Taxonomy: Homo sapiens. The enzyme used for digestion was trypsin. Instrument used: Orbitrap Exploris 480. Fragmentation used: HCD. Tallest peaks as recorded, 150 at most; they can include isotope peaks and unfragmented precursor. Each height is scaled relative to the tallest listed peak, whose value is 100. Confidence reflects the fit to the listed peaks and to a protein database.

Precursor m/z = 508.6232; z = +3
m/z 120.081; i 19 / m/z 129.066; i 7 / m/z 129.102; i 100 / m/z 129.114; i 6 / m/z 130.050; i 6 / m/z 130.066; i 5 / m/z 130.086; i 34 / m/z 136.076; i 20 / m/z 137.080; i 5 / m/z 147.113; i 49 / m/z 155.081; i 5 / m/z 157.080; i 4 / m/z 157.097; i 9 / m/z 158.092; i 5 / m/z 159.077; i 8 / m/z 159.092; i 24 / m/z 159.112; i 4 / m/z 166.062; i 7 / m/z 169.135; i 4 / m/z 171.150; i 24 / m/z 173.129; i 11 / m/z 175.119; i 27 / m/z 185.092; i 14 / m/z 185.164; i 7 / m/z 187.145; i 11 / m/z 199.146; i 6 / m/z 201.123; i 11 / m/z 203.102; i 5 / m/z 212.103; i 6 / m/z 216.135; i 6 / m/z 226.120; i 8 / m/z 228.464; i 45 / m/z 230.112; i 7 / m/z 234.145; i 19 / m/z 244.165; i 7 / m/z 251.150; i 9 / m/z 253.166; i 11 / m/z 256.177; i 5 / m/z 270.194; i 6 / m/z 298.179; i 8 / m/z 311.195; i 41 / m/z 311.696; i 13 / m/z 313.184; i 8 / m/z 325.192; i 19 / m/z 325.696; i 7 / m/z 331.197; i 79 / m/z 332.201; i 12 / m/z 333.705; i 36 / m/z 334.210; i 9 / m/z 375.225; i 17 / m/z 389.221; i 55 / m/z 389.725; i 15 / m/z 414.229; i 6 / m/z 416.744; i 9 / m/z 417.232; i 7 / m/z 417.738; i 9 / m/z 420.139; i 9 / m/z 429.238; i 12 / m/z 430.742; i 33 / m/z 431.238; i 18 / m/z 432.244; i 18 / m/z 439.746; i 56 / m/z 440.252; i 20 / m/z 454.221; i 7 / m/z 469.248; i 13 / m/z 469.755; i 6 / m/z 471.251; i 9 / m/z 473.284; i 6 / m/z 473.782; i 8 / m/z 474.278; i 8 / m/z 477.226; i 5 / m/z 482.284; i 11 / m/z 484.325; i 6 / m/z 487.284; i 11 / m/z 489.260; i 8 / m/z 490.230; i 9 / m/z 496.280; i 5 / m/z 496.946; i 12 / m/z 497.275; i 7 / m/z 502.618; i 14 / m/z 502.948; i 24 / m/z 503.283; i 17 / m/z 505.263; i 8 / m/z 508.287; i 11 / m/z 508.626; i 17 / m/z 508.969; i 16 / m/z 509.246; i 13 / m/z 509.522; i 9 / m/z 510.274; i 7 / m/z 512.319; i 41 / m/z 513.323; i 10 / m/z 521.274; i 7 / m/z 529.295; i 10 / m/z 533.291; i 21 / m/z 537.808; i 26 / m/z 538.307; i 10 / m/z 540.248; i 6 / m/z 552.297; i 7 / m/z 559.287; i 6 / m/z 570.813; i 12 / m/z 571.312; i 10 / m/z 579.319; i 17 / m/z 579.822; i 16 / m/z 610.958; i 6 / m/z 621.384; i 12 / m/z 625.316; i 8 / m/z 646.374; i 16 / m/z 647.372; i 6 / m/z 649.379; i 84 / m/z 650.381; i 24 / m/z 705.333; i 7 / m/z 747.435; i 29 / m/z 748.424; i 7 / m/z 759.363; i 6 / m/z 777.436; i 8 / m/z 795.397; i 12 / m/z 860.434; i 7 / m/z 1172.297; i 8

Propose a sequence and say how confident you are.
#1 LRIEHQTITTPSK - 99%

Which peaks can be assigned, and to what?
y_1-H2O+ 129.102; b_5+ 649.379; y_3+ 331.197; b_7++ 439.746; b_6++ 389.221; y_1+ 147.113; b_4+ 512.319; y_1-NH3+ 130.086; b_7-H2O++ 430.742; b_9-H2O++ 537.808; precursor-NH3+++ 502.948; b_5+ iso1 650.381; y_5+ 533.291; b_7++ iso1 440.252; y_2+ 234.145; b_5++ 325.192; precursor-NH3+++ iso1 503.283; precursor+++ 508.626; y_6+ 646.374; b_6++ iso1 389.725; precursor-H2O+++ 502.618; int. PS 185.092; a_5+ 621.384; y_3+ iso1 332.201; y_8-H2O++ 429.238; b_8-H2O++ 487.284; b_2-NH3+ 253.166; b_9-H2O++ iso1 538.307; b_4+ iso1 513.323; y_3-H2O++ 157.097; y_3-H2O+ 313.184; b_6+ 777.436; b_5++ iso1 325.696; int. TITT 417.232; int. QT 230.112; a_4+ 484.325; y_6+ iso1 647.372; Imm-R 129.114; int. QT-H2O 212.103; b_2+ 270.194; y_2-H2O+ 216.135; int. TT 203.102